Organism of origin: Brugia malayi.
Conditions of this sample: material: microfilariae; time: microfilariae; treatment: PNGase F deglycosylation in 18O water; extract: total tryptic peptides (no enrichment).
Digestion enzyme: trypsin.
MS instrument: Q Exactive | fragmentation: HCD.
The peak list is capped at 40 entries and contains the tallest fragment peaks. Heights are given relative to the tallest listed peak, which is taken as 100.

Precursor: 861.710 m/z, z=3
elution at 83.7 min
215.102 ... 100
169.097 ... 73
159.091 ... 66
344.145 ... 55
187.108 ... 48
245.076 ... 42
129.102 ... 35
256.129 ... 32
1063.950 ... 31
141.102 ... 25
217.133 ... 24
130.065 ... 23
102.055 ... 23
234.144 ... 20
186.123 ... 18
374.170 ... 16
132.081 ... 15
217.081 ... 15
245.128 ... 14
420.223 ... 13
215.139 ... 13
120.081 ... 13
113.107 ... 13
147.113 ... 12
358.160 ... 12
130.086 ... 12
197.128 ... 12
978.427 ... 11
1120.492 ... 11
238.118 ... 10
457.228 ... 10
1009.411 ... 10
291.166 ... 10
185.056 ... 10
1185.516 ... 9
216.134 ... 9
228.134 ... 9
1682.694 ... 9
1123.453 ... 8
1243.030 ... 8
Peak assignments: 147.113: y1 +K | 234.144: y2 +S | 420.223: y3 +W | 1009.411: y8 | 1123.453: y9 +N | 1682.694: y13 | 1063.950: y17²⁺ | 1120.492: y18²⁺ +L | 215.102: b2 +VD | 344.145: b3 +E | 457.228: b4 +L | 129.102: y1-H2O | 130.086: y1-NH3 | 216.134: y2-H2O | 374.170: y6-H2O²⁺ | 187.108: a2 | 217.081: int. DT | 217.133: int. PF-CO | 245.076: int. DE | 245.128: int. PF | 358.160: int. DEL | 102.055: imm E | 120.081: imm F | 159.091: imm W
Sequence: VDELGDSK[Carbamidomethyl]PFEWNDEDTEWSK - unlikely, 35%
Neutral mass: 2582.108 Da